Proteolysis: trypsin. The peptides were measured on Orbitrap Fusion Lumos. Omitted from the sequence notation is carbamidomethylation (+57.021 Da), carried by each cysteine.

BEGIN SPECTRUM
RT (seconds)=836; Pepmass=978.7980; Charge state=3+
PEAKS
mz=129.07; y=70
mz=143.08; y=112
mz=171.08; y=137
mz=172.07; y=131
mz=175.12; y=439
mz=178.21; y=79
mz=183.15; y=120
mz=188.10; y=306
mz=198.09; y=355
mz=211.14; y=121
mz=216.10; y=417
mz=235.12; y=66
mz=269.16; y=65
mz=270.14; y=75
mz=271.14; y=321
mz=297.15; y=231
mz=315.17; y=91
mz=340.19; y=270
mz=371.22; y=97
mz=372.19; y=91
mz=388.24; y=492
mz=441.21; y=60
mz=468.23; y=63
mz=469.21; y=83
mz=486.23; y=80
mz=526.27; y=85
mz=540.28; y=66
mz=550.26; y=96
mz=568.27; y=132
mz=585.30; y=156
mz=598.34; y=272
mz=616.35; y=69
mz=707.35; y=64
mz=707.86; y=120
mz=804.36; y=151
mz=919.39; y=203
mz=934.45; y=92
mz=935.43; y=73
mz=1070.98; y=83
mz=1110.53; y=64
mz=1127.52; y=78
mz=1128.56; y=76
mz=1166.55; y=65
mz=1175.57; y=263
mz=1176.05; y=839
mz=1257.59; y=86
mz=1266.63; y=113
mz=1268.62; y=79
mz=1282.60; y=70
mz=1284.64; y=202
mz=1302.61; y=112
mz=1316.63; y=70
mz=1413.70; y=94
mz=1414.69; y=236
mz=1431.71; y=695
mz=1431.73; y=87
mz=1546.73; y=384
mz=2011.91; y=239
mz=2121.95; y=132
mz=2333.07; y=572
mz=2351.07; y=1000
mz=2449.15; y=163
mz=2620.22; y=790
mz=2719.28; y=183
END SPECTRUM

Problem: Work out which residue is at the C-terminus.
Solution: Arginine (R)

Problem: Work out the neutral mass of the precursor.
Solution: 2933.372 Da, calculated as (m/z − 1.00728) × 3.

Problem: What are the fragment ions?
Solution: y1 at 175.12; y3 at 388.24; y5 at 616.35; y11 at 1284.64; y12 at 1431.71; y13 at 1546.73; y20 at 2449.15; y22 at 2620.22; y23 at 2719.28; b2 at 216.10; b3 at 315.17; b4 at 372.19; b5 at 486.23; b6 at 585.30; y3-NH3 at 371.22; y5-H2O at 598.34; y8-NH3 at 934.45; y11-H2O at 1266.63; y12-H2O at 1413.70; y12-NH3 at 1414.69; y12-H2O(2+) at 707.35; y12-NH3(2+) at 707.86; y17-H2O at 2121.95; y19-NH3 at 2333.07; y19-H2O(2+) at 1166.55; b2-H2O at 198.09; b3-H2O at 297.15; b5-H2O at 468.23; b5-NH3 at 469.21; b6-NH3 at 568.27; a2 at 188.10; internal GN at 172.07; internal PL-CO at 183.15; internal PL at 211.14; internal PH at 235.12; internal VGN at 271.14; internal PLE at 340.19; internal PLEWYD at 804.36

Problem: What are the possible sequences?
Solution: NTVGNVPLEWYDDFPHVGYDLDGRR, very strong

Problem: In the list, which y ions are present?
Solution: y1, y3, y5, y11, y12, y13, y20, y22 and y23.

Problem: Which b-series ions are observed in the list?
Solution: b2, b3, b4, b5 and b6.